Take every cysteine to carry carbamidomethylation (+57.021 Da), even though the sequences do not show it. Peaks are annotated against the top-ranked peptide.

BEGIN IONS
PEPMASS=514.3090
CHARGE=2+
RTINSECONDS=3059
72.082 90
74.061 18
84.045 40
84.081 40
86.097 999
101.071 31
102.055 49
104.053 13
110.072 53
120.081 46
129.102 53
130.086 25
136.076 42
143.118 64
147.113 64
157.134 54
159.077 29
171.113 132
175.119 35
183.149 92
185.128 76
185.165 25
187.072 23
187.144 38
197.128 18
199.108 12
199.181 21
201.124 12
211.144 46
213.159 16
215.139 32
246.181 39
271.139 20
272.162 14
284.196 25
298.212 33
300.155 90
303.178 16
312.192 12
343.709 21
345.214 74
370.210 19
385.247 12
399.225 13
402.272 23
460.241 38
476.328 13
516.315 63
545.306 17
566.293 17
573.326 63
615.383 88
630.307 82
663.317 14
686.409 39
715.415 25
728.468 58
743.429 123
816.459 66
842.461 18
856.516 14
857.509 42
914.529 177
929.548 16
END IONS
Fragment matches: 147.11 (y1 +K), 246.18 (y2 +V), 402.27 (y4 +GV), 516.32 (y5 +N), 615.38 (y6 +V), 728.47 (y7 +I), 857.51 (y8 +E), 914.53 (y9 +G), 171.11 (b2 +IG), 300.16 (b3 +E), 129.10 (y1-H2O), 130.09 (y1-NH3), 385.25 (y4-NH3), 143.12 (a2), 272.16 (a3), 159.08 (int GE-CO), 185.17 (int IV-CO), 187.07 (int GE), 213.16 (int IV), 271.14 (int VNG), 370.21 (int VNGV), 399.23 (int GEIV), 72.08 (immonium V), 84.05 (immonium E-H2O), 84.08 (immonium K-NH3), 86.10 (immonium L/I), 102.06 (immonium E)
Best candidate: IGEIVNGVVK
Reliability: 0.99
Modifications: none
Chemical formula: C46H82N12O14
Theoretical neutral mass: 1026.6073 Da
Explained intensity: 63%
Cleavages seen: 8 of 9
Precursor neutral mass: 1026.603 Da
Order not shown by the fragments: G7-V8

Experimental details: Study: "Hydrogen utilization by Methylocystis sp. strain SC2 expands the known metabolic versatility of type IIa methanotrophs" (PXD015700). The sample under study is from Methylocystis hydrogenophila. Conditions of this sample: strain: SC2; material: cells. Proteolysis: trypsin. Note that the instrument was Q Exactive.